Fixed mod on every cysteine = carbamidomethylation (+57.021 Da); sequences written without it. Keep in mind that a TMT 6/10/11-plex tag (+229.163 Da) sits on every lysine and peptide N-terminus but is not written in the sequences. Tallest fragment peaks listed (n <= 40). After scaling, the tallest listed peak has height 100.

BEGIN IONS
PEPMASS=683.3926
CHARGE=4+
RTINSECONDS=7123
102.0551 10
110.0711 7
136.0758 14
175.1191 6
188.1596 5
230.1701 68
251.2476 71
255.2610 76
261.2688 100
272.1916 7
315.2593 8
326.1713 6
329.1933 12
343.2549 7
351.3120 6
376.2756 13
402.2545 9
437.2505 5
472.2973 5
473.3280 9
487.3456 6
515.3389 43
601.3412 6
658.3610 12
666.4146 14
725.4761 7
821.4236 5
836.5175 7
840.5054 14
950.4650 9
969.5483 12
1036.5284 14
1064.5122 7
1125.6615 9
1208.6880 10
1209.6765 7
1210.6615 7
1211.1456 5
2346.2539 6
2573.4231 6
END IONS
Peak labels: y1 +K (376.2756), y5 (1125.6615), b1 +L (343.2549), b2 +E (472.2973), b3 +E (601.3412), b4 +G (658.3610), b5 +Y (821.4236), b6 +E (950.4650), b7 +N (1064.5122), a1 (315.2593), imm. E (102.0551), imm. Y (136.0758), whole tag (230.1701)
Likeliest peptide: LEEGYENALKDYNKK
Confidence: 90%
PTMs: only the fixed ones; Formula: C112[13C]16H204N24[15N]4O36; Bond coverage: 9 of 14; Observed mass: 2729.541 Da

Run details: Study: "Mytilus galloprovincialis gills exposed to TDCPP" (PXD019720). Sample: Mytilus galloprovincialis. The sample: run type: fraction series; material: gills; mixed conditions: control, solvent control (acetone) and TDCPP 10 µg/L at 7 and 28 days; extract: high pH reversed-phase peptide fraction; fraction: fraction 5. Protein cleavage by trypsin. Spectra from LTQ Orbitrap Elite.